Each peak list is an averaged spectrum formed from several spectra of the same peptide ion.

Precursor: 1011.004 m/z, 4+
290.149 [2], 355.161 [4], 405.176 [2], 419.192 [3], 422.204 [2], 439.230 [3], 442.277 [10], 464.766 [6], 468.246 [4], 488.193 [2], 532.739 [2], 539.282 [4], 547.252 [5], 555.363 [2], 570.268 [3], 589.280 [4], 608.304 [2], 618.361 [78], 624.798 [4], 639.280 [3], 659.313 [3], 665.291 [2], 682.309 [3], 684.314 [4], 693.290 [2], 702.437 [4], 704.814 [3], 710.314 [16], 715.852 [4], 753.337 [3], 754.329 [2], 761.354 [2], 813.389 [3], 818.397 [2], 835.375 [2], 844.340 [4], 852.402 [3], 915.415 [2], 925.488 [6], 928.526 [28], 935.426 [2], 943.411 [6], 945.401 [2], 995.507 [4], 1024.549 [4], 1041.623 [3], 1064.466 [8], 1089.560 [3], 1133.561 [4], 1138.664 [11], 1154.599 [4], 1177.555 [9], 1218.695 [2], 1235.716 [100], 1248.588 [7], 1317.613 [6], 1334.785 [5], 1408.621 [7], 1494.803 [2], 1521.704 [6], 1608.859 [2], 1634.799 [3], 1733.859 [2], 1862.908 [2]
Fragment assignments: {"y4+": 442.277, "y5+": 555.363, "y6+": 702.437, "y8+": 928.526, "y8++": 464.766, "y10+": 1138.664, "y11+": 1235.716, "y11++": 618.361, "y12+": 1334.785, "y13+": 1494.803, "y14+": 1608.859, "b3+": 290.149, "b4+": 419.192, "b5+": 547.252, "b6+": 710.314, "b8+": 935.426, "b9+": 1064.466, "b10+": 1177.555, "b11+": 1248.588, "b12+": 1408.621, "b13+": 1521.704, "b14+": 1634.799, "b15+": 1733.859, "b16+": 1862.908, "y11-NH3+": 1218.695, "b6-NH3+": 693.290, "int. PQE": 355.161, "int. FEQ": 405.176, "int. PQEI": 468.246, "int. PQEIA": 539.282}
Interpretation: AAFEQYPQEIAC[Carbamidomethyl]IIVEPVAGN[Deamidated]MNC[Carbamidomethyl]VPPLPEFLPGLR
Estimated confidence: fair, 80%
Competing matches: AAFEQYPQEIAC[Carbamidomethyl]IIVEPVAGNMN[Deamidated]C[Carbamidomethyl]VPPLPEFLPGLR [speculative, 15%]

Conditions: Source species: Escherichia coli. Fragmented by HCD.